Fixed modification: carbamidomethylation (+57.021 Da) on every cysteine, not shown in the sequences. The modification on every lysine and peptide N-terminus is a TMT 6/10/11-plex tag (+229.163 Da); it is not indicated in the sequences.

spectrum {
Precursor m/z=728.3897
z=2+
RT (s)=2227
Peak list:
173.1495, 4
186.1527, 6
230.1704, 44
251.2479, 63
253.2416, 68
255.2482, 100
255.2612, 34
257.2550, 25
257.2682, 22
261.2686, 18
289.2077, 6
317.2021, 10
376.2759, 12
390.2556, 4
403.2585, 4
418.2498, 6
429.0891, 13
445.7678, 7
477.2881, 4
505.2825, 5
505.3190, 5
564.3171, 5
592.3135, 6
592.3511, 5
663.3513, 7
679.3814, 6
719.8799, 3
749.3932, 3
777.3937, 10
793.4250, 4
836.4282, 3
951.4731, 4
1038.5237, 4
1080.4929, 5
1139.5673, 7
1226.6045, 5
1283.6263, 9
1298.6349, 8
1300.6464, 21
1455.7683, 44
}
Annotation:
376.2759: y1 +K
505.3190: y2 +E
592.3511: y3 +S
679.3814: y4 +S
793.4250: y5 +N
1038.5237: y8 +SSA
1139.5673: y9 +T
317.2021: b1 +S
418.2498: b2 +T
505.2825: b3 +S
592.3135: b4 +S
663.3513: b5 +A
777.3937: b6 +N
1080.4929: b9 +SSE
289.2077: a1
390.2556: a2
477.2881: a3
564.3171: a4
719.8799: precursor-NH3^2+
1455.7683: precursor
230.1704: cleaved tag
Ranked matches:
1. STSSANSSEK	confident, 99%
PTMs: only the fixed ones; Calculated mass: 1454.7618 Da; Matched intensity: 33%; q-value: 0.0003; Protein: Protein kinase C and casein kinase substrate in neurons 2 (A0A3Q2GI53); Neutral mass: 1454.765 Da; Residues whose order the peaks leave open: none

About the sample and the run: The sample is from Cyprinodon variegatus. The sample: run type: fraction series; material: liver; sex: male; TMT mix: 5 ethinyl estradiol 100 ng/L pools and 5 solvent control (DMSO) pools; time: 7 days exposure. Cleaved with trypsin. Instrument = LTQ Orbitrap Elite.